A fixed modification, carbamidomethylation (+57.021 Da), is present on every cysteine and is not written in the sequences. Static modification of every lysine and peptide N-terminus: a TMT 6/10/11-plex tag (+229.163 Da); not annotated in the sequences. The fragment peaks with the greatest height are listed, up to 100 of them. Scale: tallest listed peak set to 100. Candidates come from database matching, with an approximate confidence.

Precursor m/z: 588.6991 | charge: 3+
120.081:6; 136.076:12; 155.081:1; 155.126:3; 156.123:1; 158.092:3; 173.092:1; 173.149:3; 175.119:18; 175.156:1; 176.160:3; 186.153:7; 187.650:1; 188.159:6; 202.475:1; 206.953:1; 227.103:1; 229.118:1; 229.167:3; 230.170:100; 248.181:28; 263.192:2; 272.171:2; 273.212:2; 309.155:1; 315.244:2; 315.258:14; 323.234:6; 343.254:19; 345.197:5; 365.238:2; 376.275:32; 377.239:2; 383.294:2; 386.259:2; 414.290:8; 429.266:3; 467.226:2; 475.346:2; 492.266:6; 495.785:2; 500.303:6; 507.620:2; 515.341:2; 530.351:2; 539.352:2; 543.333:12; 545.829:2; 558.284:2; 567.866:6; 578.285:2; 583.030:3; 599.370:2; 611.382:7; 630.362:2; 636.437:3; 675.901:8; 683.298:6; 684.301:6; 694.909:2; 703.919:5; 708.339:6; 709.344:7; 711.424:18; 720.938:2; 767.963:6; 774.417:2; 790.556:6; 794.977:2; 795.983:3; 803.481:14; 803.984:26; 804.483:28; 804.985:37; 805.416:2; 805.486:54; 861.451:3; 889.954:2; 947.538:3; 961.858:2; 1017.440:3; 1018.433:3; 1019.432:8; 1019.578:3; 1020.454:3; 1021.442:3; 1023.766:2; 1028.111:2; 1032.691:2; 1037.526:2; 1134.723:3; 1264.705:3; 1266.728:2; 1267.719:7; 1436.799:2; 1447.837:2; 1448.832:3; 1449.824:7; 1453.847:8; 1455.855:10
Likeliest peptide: LAESGSSLGKK
Certainty: 99%
Other candidates: none
Mods: only the fixed ones
Chemical formula: C69[13C]12H141N16[15N]3O23
Calculated mass: 1763.0761 Da
Precursor mass error: -0.4 ppm
Intensity explained: 36%
Backbone bonds with an ion: 9 of 10
Order not shown by the fragments: G9-K10
Peak identities:
  376.275 y1
  790.556 y3
  539.352 y6^2
  1134.723 y7
  567.866 y7^2
  611.382 y8^2
  675.901 y9^2
  711.424 y10^2
  343.254 b1
  414.290 b2
  543.333 b3
  630.362 b4
  774.417 b6
  861.451 b7
  694.909 b10^2
  530.351 y6-H2O^2
  315.258 a1
  515.341 a3
  230.170 tag ion

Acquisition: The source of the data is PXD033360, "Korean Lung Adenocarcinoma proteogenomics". Organism(s): Homo sapiens. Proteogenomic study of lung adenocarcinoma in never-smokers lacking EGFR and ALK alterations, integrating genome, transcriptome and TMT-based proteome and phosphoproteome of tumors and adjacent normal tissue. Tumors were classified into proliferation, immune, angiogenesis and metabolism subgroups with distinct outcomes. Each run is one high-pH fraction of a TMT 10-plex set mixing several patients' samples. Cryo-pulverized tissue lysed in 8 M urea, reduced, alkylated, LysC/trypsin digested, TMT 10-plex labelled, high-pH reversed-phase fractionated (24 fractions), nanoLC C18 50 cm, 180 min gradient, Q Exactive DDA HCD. Sample details: material: lung tissue; clinical group: never-smoker lung adenocarcinoma without EGFR or ALK alteration; extract: tryptic peptides, high-pH reversed-phase fraction, global proteome; fraction: 16. Proteins were subjected to digestion with trypsin. The peptide ions were fragmented by HCD; the mass spectrometer was Q Exactive.